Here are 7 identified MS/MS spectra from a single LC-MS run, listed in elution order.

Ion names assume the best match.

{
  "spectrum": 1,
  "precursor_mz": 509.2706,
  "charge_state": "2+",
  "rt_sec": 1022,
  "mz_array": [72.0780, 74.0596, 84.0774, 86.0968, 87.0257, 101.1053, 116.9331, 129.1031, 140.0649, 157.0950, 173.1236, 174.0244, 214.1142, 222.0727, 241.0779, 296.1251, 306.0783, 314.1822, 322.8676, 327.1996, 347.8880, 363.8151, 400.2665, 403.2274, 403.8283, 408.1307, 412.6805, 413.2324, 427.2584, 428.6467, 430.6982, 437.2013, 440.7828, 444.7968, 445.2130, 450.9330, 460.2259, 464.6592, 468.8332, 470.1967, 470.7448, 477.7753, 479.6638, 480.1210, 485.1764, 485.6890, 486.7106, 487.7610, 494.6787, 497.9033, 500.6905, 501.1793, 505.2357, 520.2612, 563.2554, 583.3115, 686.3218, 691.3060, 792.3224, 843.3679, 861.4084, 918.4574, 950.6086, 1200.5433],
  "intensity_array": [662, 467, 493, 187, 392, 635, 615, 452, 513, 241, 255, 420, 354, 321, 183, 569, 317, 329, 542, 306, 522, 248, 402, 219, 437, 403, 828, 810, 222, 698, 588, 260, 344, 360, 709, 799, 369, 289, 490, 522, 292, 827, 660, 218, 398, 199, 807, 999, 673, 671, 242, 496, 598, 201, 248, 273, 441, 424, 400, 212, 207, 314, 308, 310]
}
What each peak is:
m/z 72.0780: imm(V)
m/z 86.0968: imm(L/I)
m/z 101.1053: imm(K)
m/z 129.1031: a2+
m/z 157.0950: b2+
m/z 214.1142: b3+
m/z 327.1996: b4+
m/z 403.2274: y4+
m/z 563.2554: y5+
m/z 686.3218: b7+
m/z 691.3060: y6+
m/z 861.4084: y8+
m/z 918.4574: y9+
Peptide: VGGLQC[Carbamidomethyl]AQGK 0.90
PTMs: carbamidomethylation on C6
Observed mass: 1016.527 Da
Order taken from the database: Q8-K10

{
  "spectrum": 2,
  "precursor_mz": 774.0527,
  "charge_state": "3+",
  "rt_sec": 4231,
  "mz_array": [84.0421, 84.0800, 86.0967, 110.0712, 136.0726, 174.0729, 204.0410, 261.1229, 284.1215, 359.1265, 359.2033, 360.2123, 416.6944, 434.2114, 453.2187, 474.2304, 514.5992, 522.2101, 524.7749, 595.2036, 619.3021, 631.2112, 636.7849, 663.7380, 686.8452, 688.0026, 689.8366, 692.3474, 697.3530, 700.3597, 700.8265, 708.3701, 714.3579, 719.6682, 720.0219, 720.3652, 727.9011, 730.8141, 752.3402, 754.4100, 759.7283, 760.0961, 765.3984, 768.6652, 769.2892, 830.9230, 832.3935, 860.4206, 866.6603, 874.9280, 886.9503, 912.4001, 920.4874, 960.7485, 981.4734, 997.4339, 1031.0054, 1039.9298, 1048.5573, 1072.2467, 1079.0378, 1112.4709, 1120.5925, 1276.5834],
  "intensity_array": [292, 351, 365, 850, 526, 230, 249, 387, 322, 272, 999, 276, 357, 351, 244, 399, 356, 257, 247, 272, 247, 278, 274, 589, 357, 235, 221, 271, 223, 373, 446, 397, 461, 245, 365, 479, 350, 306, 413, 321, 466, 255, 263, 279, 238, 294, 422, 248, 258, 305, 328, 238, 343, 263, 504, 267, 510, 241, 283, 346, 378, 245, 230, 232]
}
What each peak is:
m/z 86.0967: imm(L/I)
m/z 110.0712: imm(H)
m/z 261.1229: b2+
m/z 284.1215: int(PDA)
m/z 359.2033: y3+
m/z 474.2304: y4+
m/z 524.7749: y10++
m/z 700.8265: b13++
m/z 886.9503: y16++
m/z 920.4874: y8+
m/z 981.4734: b18++
m/z 1048.5573: y10+
m/z 1079.0378: y20++
Peptide: YPDATLMTHEIGAPHLVDPSR 0.90
PTMs: none
Observed mass: 2319.136 Da
Order taken from the database: D3-T5, L6-I11, G12-A13, P14-V17, P19-R21

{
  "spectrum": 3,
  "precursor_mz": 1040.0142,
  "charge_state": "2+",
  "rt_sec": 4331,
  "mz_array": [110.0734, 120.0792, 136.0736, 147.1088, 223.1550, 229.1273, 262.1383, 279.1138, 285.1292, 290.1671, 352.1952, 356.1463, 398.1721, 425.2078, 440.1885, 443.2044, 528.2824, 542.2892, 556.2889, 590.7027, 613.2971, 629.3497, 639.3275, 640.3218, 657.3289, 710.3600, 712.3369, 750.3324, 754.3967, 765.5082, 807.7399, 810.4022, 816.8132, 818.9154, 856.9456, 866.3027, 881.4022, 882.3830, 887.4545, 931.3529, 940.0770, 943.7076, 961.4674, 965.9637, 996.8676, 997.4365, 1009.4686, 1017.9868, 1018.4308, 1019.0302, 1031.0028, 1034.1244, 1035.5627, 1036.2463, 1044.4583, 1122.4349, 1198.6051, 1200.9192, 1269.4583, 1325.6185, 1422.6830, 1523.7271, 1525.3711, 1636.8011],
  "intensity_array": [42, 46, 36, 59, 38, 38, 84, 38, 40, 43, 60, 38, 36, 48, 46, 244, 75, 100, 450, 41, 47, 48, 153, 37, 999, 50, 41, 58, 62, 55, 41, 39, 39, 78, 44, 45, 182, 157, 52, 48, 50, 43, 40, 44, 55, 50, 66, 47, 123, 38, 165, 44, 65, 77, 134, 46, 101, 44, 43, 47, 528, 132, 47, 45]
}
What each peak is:
m/z 110.0734: imm(H)
m/z 120.0792: imm(F)
m/z 136.0736: imm(Y)
m/z 262.1383: y2+
m/z 352.1952: int(HLT)
m/z 425.2078: y3+
m/z 443.2044: b4+
m/z 556.2889: b5+
m/z 639.3275: b6-H2O+
m/z 657.3289: b6+
m/z 754.3967: b7+
m/z 810.4022: y16-NH3++
m/z 818.9154: y16++
m/z 881.4022: y9+
m/z 887.4545: y17++
m/z 1031.0028: precursor-H2O++
m/z 1035.5627: b10+
m/z 1044.4583: y10+
m/z 1198.6051: b11+
m/z 1325.6185: y13+
m/z 1422.6830: y14+
m/z 1523.7271: y15+
m/z 1636.8011: y16+
Peptide: SAFHLTPPAIYPGGSSAYDK 0.90
PTMs: none
Observed mass: 2078.014 Da
Order taken from the database: S1-F3, P8-I10, P12-A17, D19-K20

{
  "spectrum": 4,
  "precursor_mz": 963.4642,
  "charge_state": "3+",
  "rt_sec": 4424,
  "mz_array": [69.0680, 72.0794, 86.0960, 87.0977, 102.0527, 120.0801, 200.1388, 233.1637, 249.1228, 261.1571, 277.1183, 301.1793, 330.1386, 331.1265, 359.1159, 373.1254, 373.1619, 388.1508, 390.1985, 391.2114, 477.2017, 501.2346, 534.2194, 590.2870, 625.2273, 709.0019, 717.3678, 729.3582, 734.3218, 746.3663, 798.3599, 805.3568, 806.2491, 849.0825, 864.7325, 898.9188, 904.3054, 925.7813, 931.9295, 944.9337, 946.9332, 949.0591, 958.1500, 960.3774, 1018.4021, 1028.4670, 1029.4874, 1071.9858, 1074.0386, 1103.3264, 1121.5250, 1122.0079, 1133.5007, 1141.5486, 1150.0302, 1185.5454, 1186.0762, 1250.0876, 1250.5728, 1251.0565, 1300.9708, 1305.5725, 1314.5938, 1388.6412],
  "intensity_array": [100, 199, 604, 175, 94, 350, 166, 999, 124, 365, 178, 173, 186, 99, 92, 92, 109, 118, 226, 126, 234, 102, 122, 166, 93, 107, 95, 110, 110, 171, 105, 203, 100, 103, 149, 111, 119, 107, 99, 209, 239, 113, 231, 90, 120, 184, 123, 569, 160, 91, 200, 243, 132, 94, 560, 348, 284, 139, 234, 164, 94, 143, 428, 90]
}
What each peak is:
m/z 72.0794: imm(V)
m/z 86.0960: imm(L/I)
m/z 120.0801: imm(F)
m/z 233.1637: a2+
m/z 249.1228: int(FE-CO)
m/z 261.1571: b2+
m/z 277.1183: int(FE)
m/z 390.1985: b3+
m/z 501.2346: b4-H2O+
m/z 590.2870: b5+
m/z 746.3663: b7+
m/z 805.3568: y13++
m/z 946.9332: y16++
m/z 1028.4670: y17++
m/z 1071.9858: y18++
m/z 1121.5250: y19++
m/z 1150.0302: y20++
m/z 1185.5454: y21++
m/z 1250.0876: y22++
m/z 1305.5725: y23-H2O++
m/z 1314.5938: y23++
Peptide: IFEEAGVSYGILYEDEQNDGNDVRR 0.90
PTMs: none
Observed mass: 2887.371 Da
Order taken from the database: I1-F2, G10-L12, Y13-R25

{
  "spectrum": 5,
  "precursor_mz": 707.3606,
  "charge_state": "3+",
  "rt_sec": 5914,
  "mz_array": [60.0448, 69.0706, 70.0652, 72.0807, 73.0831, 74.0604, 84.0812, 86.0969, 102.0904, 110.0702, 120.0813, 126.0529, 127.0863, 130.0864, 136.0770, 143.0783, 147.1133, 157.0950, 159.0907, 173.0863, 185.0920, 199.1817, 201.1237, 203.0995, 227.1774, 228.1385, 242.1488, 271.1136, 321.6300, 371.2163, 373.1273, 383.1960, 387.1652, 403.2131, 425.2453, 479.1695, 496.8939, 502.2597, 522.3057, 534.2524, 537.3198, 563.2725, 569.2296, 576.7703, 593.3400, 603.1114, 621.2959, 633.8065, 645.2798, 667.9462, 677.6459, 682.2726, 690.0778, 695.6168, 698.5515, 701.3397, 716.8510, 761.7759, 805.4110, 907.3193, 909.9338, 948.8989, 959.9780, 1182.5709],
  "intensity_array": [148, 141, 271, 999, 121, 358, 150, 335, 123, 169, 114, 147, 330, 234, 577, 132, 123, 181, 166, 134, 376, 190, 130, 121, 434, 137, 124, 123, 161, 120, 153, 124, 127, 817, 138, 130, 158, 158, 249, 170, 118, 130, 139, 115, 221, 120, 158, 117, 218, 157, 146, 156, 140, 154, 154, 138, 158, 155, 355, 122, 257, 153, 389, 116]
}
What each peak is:
m/z 70.0652: imm(P)
m/z 72.0807: imm(V)
m/z 73.0831: imm(V) iso1
m/z 74.0604: a1+
m/z 86.0969: imm(L/I)
m/z 110.0702: imm(H)
m/z 120.0813: imm(F)
m/z 136.0770: imm(Y)
m/z 159.0907: imm(W)
m/z 185.0920: b2-H2O+
m/z 201.1237: int(TV)
m/z 203.0995: b2+
m/z 387.1652: int(WEA)
m/z 403.2131: y7++
m/z 522.3057: y4+
m/z 593.3400: y5+
m/z 701.3397: precursor-H2O+++
m/z 716.8510: y12++
m/z 805.4110: y7+
m/z 909.9338: y15++
m/z 1182.5709: y10+
Peptide: TTVWEALHDVYPDAVFTR 0.90
PTMs: none
Observed mass: 2119.060 Da
Order taken from the database: W4-A6, L7-H8, D9-Y11, P12-D13, V15-R18

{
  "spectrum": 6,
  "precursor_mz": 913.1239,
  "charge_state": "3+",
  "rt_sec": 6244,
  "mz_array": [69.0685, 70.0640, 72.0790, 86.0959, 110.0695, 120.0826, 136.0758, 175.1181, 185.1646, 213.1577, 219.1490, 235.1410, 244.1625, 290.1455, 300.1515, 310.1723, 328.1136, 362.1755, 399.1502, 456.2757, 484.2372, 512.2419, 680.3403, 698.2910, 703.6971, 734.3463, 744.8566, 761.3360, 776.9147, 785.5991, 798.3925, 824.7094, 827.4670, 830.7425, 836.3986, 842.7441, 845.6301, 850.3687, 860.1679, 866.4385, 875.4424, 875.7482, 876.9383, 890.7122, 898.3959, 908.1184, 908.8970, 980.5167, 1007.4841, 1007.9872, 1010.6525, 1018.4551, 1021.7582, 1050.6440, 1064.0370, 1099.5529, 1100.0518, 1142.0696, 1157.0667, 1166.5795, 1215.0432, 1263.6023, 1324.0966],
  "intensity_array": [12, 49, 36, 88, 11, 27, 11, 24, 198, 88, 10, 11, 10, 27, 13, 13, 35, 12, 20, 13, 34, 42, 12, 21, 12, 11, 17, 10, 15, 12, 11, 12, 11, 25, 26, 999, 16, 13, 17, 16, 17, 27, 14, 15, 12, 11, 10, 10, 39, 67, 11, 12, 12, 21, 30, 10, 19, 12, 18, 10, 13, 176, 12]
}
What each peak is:
m/z 70.0640: imm(P)
m/z 72.0790: imm(V)
m/z 86.0959: imm(L/I)
m/z 175.1181: y1+
m/z 185.1646: a2+
m/z 213.1577: b2+
m/z 290.1455: y2+
m/z 300.1515: int(DAL)
m/z 328.1136: int(PDD)
m/z 399.1502: int(PDDA)
m/z 680.3403: y11++
m/z 744.8566: y12++
m/z 761.3360: y6+
m/z 866.4385: b16-NH3++
m/z 980.5167: b18-NH3++
m/z 1007.4841: y17++
m/z 1007.9872: y17++ iso1
m/z 1064.0370: y18++
m/z 1099.5529: y19++
m/z 1100.0518: y19++ iso1
m/z 1157.0667: y20++
Peptide: IVPDDALGEPLEEIRTEVNELDDR 0.90
PTMs: none
Observed mass: 2736.350 Da
Order taken from the database: I1-V2, P3-D4, G8-E12, I14-V18, N19-D22

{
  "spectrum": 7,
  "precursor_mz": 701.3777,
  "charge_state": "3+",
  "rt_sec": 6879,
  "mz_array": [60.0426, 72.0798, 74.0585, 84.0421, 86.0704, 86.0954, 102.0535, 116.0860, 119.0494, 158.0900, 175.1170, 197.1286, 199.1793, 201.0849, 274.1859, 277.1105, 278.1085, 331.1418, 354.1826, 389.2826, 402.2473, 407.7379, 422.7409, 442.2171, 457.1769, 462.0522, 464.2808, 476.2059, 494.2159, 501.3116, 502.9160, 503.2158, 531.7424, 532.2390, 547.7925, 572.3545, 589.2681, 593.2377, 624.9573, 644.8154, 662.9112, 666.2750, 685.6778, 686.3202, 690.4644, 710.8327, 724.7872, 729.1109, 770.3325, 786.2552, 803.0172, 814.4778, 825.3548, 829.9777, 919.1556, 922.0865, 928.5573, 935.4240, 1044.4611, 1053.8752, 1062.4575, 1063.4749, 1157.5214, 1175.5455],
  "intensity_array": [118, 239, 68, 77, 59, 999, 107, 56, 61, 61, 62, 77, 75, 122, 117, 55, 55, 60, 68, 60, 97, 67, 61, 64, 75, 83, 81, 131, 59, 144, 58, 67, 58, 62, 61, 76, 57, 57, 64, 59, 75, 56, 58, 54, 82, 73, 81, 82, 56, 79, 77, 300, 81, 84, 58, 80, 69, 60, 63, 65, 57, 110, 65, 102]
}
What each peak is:
m/z 72.0798: imm(V)
m/z 86.0954: imm(L/I)
m/z 102.0535: a1+
m/z 158.0900: y1-NH3+
m/z 175.1170: y1+
m/z 201.0849: int(AE)
m/z 274.1859: y2+
m/z 402.2473: y3+
m/z 407.7379: y7++
m/z 464.2808: y8++
m/z 501.3116: y4+
m/z 572.3545: y5+
m/z 814.4778: y7+
m/z 1044.4611: b10-H2O+
m/z 1062.4575: b10+
m/z 1157.5214: b11-H2O+
m/z 1175.5455: b11+
Peptide: ELSQEFAEAGLILEAVQVR 0.90
PTMs: none
Observed mass: 2101.111 Da
Order taken from the database: E1-G10, L13-E14

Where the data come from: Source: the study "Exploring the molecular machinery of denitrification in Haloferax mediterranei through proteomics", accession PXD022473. The specimen is from Haloferax mediterranei ATCC 33500. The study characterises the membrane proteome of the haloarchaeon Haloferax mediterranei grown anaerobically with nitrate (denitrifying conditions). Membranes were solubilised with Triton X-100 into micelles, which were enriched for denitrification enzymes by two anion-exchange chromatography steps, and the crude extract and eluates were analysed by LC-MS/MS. Sample details: strain: R-4 (ATCC 33500); material: membrane fraction (detergent micelles); genotype: wild type; treatment: anaerobic with 50 mM nitrate (denitrifying); time: 6 days anaerobic incubation; medium: 20% salt water with 0.5% yeast extract; extract: Triton X-100 solubilised membrane proteins; method: reversed-phase peptide LC, positive ESI QTOF, Auto MS/MS. Proteins were cut into peptides with trypsin. Fragmentation mode: CID.